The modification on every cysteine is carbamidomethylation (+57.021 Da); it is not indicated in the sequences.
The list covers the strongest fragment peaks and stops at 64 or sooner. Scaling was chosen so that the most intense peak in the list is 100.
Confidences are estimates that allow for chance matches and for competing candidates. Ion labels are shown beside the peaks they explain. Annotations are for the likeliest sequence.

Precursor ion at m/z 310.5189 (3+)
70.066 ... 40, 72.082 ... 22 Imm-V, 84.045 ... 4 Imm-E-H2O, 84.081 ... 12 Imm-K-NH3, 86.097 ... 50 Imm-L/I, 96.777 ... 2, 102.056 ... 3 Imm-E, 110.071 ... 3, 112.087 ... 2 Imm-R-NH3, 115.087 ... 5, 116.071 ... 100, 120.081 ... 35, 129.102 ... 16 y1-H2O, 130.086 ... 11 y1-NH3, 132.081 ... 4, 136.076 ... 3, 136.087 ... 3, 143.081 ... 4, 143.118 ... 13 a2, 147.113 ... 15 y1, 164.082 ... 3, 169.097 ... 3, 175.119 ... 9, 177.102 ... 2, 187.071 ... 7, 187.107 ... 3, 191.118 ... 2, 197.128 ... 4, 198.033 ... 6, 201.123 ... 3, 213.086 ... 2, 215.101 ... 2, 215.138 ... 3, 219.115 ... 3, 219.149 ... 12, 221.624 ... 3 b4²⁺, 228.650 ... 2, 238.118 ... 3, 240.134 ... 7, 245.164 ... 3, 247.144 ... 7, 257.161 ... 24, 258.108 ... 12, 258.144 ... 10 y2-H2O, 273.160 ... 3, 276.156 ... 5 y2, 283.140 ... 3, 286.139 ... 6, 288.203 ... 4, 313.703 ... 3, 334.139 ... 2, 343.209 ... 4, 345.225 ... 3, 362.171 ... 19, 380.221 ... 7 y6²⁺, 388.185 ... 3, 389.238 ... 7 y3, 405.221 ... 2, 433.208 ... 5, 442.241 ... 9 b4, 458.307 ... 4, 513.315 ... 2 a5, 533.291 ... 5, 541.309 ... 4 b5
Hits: {"GLRDVLEK": "near certain, 99%"}
Chemical formula: C40H72N12O13; Calculated monoisotopic mass: 928.5342 Da; Precursor error: +0.7 ppm; Backbone bonds with an ion: 5 of 7; Stretches of unproven order: G1-L2, R3-D4

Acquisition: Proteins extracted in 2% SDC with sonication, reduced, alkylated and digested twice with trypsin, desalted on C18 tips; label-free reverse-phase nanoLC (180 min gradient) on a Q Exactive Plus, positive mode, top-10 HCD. The sample: organism: Synechococcus; treatment: cyanophage infection. Proteins were subjected to digestion with trypsin. Fragment ions were generated by HCD.